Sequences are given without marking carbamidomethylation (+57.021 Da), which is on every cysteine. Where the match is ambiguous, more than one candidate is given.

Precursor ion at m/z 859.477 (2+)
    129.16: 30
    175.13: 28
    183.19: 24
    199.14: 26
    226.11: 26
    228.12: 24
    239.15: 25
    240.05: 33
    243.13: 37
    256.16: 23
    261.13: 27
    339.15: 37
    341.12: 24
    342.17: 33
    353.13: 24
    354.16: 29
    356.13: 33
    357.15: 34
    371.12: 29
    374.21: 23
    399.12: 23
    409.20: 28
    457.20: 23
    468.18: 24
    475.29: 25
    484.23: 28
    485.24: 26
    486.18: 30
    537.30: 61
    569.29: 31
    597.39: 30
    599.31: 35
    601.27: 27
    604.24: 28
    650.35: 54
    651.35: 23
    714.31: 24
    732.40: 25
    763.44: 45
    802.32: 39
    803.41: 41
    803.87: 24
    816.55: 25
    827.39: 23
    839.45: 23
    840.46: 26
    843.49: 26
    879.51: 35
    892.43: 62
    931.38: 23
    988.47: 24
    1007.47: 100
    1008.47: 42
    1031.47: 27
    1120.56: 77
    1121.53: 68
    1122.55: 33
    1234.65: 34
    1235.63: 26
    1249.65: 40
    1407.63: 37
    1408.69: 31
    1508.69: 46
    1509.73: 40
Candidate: KQNIIEIFQETLNK (firm)
Chemical formula: C77H128N20O24
Monoisotopic mass: 1716.9410 Da
Bond coverage: 9 of 13
Source protein: Gas vesicle synthesis GvpLGvpF (Tery_2339, Q112L5)
Position in protein: 185-198
Organism: Trichodesmium erythraeum
Neutral mass: 1716.939 Da
Order not fixed by the main ion series: K1-N3, E6-I7, N13-K14
Peak identities: 1121.53 [y9] | 243.13 [y2-18] | 879.51 [y7] | 1234.65 [y10] | 1122.55 [y9 13C] | 356.13 [y3-18] | 240.05 [b2-17] | 597.39 [b5] | 129.16 [y1-18] | 354.16 [b3-17] | 371.12 [b3] | 604.24 [y5] | 484.23 [b4] | 261.13 [y2] | 1235.63 [y10 13C] | 239.15 [b2-18] | 475.29 [y4] | 732.40 [y6] | 353.13 [b3-18] | 714.31 [y6-18] | 374.21 [y3] | 839.45 [b7] | 457.20 [y4-18]

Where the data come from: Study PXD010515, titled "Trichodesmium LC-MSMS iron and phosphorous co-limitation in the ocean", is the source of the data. The biological material was derived from Trichodesmium erythraeum IMS101. Experimental condition: strain: IMS101. Proteins were cut into peptides with trypsin. Recorded on Orbitrap Fusion. Fragment masses are of low resolution, good to about 0.5 m/z.